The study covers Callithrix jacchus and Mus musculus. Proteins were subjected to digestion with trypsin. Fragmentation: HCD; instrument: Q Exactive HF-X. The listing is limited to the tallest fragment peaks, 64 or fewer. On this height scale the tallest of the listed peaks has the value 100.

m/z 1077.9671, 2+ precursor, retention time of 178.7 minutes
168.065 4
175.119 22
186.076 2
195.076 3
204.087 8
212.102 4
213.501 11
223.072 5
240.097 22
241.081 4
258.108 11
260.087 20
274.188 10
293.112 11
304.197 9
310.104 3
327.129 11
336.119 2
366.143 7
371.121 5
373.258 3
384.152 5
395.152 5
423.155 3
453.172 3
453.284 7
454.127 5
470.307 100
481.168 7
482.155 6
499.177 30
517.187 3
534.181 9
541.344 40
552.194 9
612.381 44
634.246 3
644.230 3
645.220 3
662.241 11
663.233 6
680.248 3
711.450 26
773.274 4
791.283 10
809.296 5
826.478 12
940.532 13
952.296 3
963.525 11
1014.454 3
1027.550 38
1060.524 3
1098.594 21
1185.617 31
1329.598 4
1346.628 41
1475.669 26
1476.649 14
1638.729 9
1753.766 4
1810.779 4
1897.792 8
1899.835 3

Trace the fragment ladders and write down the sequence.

The neutral mass is 2153.920 Da for the 2+ precursor at m/z 1077.9671.

y series from the C-terminal end, starting value H2O + H+ (19.018):
y1 175.119: +156.101 = R
y2 274.188: +99.069 = V
y3 373.258: +99.070 = V
y4 470.307: +97.049 = P
y5 541.344: +71.037 = A
y6 612.381: +71.037 = A
y7 711.450: +99.069 = V
y8 826.478: +115.028 = D
y9 940.532: +114.054 = N
y10 1027.550: +87.018 = S
y11 1098.594: +71.044 = A
y12 1185.617: +87.023 = S
y13 1346.628: +161.011 = C(+58.01)
y14 1475.669: +129.041 = E
y15 1638.729: +163.060 = Y
y16 1753.766: +115.037 = D
y17 1810.779: +57.013 = G
y18 1897.792: +87.013 = S
Difference between MH+ and the last y ion: 257.13 = possibly A + W, or E + K, or R + T (order not shown)

Reading the b ions from the N-terminus, with a proton (1.007) as the start:
b2 258.108: +257.101 = possibly A + W, or E + Q (order not shown)
b ion 517.187: +259.079 = a gap that this step does not resolve
b ion 680.248: +163.061 = Y
b ion 809.296: +129.048 = E

Result: [257.101]SGDYEC[+58.0055]SASNDVAAPVVR, incomplete where a mass is shown.

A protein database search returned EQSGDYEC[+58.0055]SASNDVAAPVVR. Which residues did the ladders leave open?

The gap of 257.101 is EQ, calculated 257.101.
The whole peptide comes to 2153.917 Da, against 2153.920 measured.

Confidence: confident, 99%
Interpreted peaks: y1 = 175.119 | b2-H2O = 240.097 | b2-NH3 = 241.081 | b2 = 258.108 | internal-SGD = 260.087 | y2 = 274.188 | internal-YE = 293.112 | b3-H2O = 327.129 | internal-GDY = 336.119 | y3 = 373.258 | b4-H2O = 384.152 | y4-NH3 = 453.284 | internal-YEC[+58.0055] = 454.127 | y4 = 470.307 | b5-H2O = 499.177 | b5 = 517.187 | y5 = 541.344 | y6 = 612.381 | b6-H2O = 662.241 | b6-NH3 = 663.233 | b6 = 680.248 | y7 = 711.450 | b7-H2O = 791.283 | b7 = 809.296 | y8 = 826.478 | y9 = 940.532 | b8-H2O = 952.296 | y10 = 1027.550 | y11 = 1098.594 | y12 = 1185.617 | y13-NH3 = 1329.598 | y13 = 1346.628 | y14 = 1475.669 | y15 = 1638.729 | y16 = 1753.766 | y17 = 1810.779 | y18 = 1897.792